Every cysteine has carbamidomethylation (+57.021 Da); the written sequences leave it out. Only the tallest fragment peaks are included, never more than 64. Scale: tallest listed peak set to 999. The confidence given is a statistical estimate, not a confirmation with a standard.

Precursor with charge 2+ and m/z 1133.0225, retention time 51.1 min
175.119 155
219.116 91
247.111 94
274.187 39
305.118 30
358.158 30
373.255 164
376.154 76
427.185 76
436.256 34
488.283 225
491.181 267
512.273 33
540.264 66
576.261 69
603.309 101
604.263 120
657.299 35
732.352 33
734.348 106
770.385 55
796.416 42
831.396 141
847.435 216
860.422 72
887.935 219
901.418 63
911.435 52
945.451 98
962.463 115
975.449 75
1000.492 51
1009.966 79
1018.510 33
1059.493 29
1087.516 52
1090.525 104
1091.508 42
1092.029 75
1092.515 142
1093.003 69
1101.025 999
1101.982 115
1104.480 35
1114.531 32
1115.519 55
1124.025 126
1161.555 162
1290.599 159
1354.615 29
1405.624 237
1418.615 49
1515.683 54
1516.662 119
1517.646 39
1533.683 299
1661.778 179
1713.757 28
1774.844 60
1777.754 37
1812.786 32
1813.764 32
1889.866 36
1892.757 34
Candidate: M(+15.99)VEDLKQDEAQDLMDDVVR (confident)
Formula: C92H153N25O37S2 | Calculated monoisotopic mass: 2264.0301 Da | Error: +0.2 ppm | Intensity explained: 83% | Bonds covered: 18 of 18 | Protein's organism: Psylliodes chrysocephalus | Measured neutral mass: 2264.030 Da | Order not fixed by the main ion series: none
Annotation:
precursor-CH4SO^2+	1101.025
y13	1533.683
b4	491.181
y12	1405.624
y4	488.283
y15^2+	887.935
y7	847.435
y14	1661.778
y3	373.255
y10	1161.555
y11	1290.599
y1	175.119
y14^2+	831.396
precursor-H2O^2+	1124.025
b5	604.263
y13-NH3	1516.662
y8	962.463
y6	734.348
y9	1090.525
y5	603.309
y16^2+	945.451
b2	247.111
a2	219.116
y17^2+	1009.966
b3	376.154
b4-CH4SO	427.185
b8	975.449
b7	860.422
b5-CH4SO	540.264
y15	1774.844
y13-H2O	1515.683
b12	1418.615
b7-CH4SO	796.416
y2	274.187
b15	1777.754
y16	1889.866
b9	1104.480
b16	1892.757
b6	732.352
internal EDL	358.158
b12-CH4SO	1354.615
y18^2+	1059.493
b15-CH4SO	1713.757

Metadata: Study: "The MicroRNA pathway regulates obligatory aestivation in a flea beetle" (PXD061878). This one is from Psylliodes chrysocephalus. The sample: material: whole body, adult females (pool of 4). Peptides were produced with trypsin as the protease. Measured on Q Exactive (HCD).